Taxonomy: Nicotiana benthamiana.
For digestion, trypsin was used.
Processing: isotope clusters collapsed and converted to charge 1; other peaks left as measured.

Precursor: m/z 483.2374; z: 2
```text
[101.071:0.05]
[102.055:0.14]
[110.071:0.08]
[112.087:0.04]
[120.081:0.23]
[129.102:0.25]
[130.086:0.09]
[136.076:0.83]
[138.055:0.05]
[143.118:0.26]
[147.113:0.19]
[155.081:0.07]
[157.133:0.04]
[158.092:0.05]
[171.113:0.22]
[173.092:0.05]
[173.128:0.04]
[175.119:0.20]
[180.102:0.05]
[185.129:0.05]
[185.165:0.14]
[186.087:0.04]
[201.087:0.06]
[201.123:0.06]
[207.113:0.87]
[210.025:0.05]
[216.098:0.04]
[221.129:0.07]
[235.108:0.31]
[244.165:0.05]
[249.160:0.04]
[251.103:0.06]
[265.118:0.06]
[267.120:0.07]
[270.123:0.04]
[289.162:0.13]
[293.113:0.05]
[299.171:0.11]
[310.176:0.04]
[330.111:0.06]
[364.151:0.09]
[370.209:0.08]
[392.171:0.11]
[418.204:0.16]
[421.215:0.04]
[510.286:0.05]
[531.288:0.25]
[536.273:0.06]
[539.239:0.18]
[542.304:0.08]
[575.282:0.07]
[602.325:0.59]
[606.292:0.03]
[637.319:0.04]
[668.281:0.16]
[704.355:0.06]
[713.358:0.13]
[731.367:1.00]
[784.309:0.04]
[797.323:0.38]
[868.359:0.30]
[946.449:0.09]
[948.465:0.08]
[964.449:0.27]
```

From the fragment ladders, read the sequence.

The 2+ precursor at m/z 483.2374 corresponds to a neutral mass of 964.460 Da.

Here is the y series, read from the C-terminus and starting from water plus a proton (19.018):
y1 175.119: +156.101 = R
y2 289.162: +114.043 = N
y3 418.204: +129.042 = E
y4 531.288: +113.084 = L/I
y5 602.325: +71.037 = A
y6 731.367: +129.042 = E
The gap from the last y ion to the whole peptide (MH+) is 234.10, which corresponds to a mass that would fit A + Y, or F + S, or H + P

The b ions, taken from the N-terminus, build up from a proton (1.007):
b2 235.108: +234.101 = a mass that would fit A + Y, or F + S, or H + P
b3 364.151: +129.043 = E

That gives [234.101]EALENR; these steps do not settle the rest. Any L could be I.

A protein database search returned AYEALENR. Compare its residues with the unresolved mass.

The gap of 234.101 is AY, calculated 234.100.
The whole peptide comes to 964.461 Da, against 964.460 measured.

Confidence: 0.99
Identified fragments: 102.06 (immonium E), 112.09 (immonium R-17), 136.08 (immonium Y), 157.13 (AL-28 internal), 158.09 (y1-17), 173.09 (EA-28 internal), 175.12 (y1), 185.13 (AL internal), 201.09 (EA internal), 207.11 (a2), 235.11 (b2), 265.12 (YE-28 internal), 289.16 (y2), 293.11 (YE internal), 364.15 (b3), 418.20 (y3), 531.29 (y4), 602.33 (y5), 713.36 (y6-18), 731.37 (y6)